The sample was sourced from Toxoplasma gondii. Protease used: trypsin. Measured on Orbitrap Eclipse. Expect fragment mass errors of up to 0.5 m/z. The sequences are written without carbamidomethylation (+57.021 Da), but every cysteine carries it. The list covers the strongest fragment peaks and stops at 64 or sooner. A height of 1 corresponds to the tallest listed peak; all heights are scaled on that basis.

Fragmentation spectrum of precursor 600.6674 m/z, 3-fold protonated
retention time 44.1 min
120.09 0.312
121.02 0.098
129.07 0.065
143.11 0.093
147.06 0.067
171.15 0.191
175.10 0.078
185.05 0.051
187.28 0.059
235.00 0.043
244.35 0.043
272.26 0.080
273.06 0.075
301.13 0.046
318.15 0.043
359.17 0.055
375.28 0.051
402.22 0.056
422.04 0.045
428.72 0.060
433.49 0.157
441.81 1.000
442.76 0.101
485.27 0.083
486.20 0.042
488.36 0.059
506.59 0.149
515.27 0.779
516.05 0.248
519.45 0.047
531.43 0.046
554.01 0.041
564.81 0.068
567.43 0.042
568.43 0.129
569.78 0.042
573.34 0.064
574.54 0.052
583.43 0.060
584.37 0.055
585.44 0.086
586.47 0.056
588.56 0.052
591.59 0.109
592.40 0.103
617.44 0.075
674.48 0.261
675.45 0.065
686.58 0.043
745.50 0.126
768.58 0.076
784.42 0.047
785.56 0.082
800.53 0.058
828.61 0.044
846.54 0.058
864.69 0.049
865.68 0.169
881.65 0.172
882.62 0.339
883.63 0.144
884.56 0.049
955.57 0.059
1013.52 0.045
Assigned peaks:
ion	m/z
y1	175.10
a2	187.28
y3	375.28
b8-H2O++	433.49
b8++	441.81
y4	488.36
y11++	567.43
b5	568.43
y5	617.44
y6	674.48
y6 isotope	675.45
y7	745.50
y8	846.54
Top candidate: LTQKPVSEATAGEILSR [0.99]
Theoretical neutral mass: 1798.9789 Da
Error: +0.8 ppm
Share of listed intensity explained: 30%
Bonds covered: 10 of 16
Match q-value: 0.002
Protein match: DNA-directed RNA polymerase I RPA43 (RPA43, A0A125YW68)
Position in protein: 9-25
Residues whose order the peaks leave open: L1-P5, S7-E8, L15-S16